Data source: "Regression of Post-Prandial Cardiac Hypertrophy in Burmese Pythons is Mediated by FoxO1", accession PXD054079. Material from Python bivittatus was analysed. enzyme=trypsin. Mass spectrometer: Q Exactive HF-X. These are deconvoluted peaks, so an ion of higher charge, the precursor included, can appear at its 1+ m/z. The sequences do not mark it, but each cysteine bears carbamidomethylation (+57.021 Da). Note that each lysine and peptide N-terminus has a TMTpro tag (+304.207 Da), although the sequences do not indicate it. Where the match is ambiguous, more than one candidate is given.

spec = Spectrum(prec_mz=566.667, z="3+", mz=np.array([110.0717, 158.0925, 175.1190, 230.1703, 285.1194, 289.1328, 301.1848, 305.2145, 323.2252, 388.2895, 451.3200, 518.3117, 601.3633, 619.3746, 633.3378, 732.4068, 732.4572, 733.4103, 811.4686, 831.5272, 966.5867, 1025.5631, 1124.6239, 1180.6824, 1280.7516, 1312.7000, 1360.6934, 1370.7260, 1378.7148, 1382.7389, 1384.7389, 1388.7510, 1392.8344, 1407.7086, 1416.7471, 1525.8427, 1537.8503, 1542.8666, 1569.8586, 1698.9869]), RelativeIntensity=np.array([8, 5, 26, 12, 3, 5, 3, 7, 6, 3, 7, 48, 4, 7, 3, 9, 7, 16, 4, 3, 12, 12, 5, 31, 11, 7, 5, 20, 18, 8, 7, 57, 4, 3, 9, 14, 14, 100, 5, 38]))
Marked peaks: y1-NH3 at 158.0925 | y1 at 175.1190 | y2-NH3 at 289.1328 | tag ion at 305.2145 | y4 at 518.3117 | y5 at 633.3378 | y6 at 732.4068 | b3 at 966.5867 | b5 at 1180.6824 | b7 at 1392.8344
Best match: NKDVDVLMR
Confidence: almost certain
Other possibilities: -
PTMs: only the fixed ones | Molecular formula: C61[13C]14H130N16[15N]4O21S | Monoisotopic mass: 1696.9791 Da | Bonds covered: 5 of 8 | Protein: G-rich sequence factor 1 (GRSF1, A0A9F2RAJ3) | Location: 108-116 | Organism: Python bivittatus | Precursor neutral mass: 1696.979 Da | Order not shown by the fragments: N1-D3, V6-L7